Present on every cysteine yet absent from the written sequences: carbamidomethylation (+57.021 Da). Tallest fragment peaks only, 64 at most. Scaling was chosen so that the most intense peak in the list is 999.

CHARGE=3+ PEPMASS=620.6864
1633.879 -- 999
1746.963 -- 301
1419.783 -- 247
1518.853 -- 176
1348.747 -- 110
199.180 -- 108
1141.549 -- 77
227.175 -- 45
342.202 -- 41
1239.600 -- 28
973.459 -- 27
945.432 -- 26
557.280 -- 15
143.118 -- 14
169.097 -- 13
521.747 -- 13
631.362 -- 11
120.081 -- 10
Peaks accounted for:
199.180,a(2)
227.175,b(2)
342.202,b(3)
631.362,y(10) 2+
1348.747,y(11)
1419.783,y(12)
1518.853,y(13)
1633.879,y(14)
1746.963,y(15)
Suggested sequence: ILDVASLEVLNEVNR[+10.0083]R[+10.0083] (highly likely)
Modified residues: a heavy SILAC label on R15 and a heavy SILAC label on R16 | Elemental formula: C67[13C]12H138N16[15N]8O26 | Calculated mass: 1859.0379 Da | Explained intensity: 90% | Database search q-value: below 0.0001 | Neutral mass: 1859.037 Da

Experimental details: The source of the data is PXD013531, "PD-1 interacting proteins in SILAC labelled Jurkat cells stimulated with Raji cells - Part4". This one is from Homo sapiens. The sample: strain: Jurkat T cells with heavy-labelled Raji B cells; material: PD-1-OST affinity-purified complexes from cell lysate; extract: Strep-Tactin affinity purification. The protease used was trypsin. Measurements were performed with Orbitrap Fusion Lumos as the instrument. These are deconvoluted peaks, so an ion of higher charge, the precursor included, can appear at its 1+ m/z.